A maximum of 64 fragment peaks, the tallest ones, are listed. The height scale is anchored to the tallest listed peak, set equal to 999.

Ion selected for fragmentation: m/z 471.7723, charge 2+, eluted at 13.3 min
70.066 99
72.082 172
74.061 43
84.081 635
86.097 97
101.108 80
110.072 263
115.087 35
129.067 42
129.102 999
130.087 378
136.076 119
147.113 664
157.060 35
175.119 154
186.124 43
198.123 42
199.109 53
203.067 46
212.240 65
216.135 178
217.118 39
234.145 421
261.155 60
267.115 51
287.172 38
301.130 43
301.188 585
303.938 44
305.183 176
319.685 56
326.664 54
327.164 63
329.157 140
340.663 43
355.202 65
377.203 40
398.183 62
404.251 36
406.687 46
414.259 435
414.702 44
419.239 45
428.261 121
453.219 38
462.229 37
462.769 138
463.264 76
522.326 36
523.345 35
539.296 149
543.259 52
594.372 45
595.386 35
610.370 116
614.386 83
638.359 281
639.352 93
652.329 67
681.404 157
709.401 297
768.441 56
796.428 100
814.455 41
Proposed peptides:
- DGRPLVASK (99%)
Mods: none
Molecular formula: C40H71N13O13
Calculated monoisotopic mass: 941.5294 Da
Intensity explained: 69%
Bonds covered: 6 of 8
Precursor neutral mass: 941.530 Da
Residues the ladder does not order: G2-R3, P4-L5
Annotation:
70.066 99 P immonium
72.082 172 V immonium
74.061 43 unknown
84.081 635 K-NH3 immonium
86.097 97 L/I immonium
101.108 80 K immonium
110.072 263 unknown
115.087 35 unknown
129.067 42 unknown
129.102 999 y(1)-H2O+
130.087 378 y(1)-NH3+
136.076 119 unknown
147.113 664 y(1)+
157.060 35 unknown
175.119 154 unknown
186.124 43 unknown
198.123 42 unknown
199.109 53 unknown
203.067 46 unknown
212.240 65 unknown
216.135 178 y(2)-H2O+
217.118 39 y(2)-NH3+
234.145 421 y(2)+
261.155 60 unknown
267.115 51 unknown
287.172 38 y(3)-H2O+
301.130 43 unknown
301.188 585 unknown
303.938 44 unknown
305.183 176 y(3)+
319.685 56 b(6)++
326.664 54 unknown
327.164 63 unknown
329.157 140 b(3)+
340.663 43 unknown
355.202 65 b(7)++
377.203 40 unknown
398.183 62 unknown
404.251 36 y(4)+
406.687 46 unknown
414.259 435 y(8)++
414.702 44 unknown
419.239 45 unknown
428.261 121 unknown
453.219 38 unknown
462.229 37 unknown
462.769 138 precursor-H2O++
463.264 76 precursor-NH3++
522.326 36 unknown
523.345 35 unknown
539.296 149 b(5)+
543.259 52 unknown
594.372 45 unknown
595.386 35 unknown
610.370 116 a(6)+
614.386 83 y(6)+
638.359 281 b(6)+
639.352 93 unknown
652.329 67 unknown
681.404 157 a(7)+
709.401 297 b(7)+
768.441 56 a(8)+
796.428 100 b(8)+
814.455 41 unknown

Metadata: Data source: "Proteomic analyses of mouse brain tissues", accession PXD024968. The sample analysed here came from Mus musculus. Cleaved with trypsin. Spectra were acquired by HCD fragmentation; the instrument was Q Exactive HF.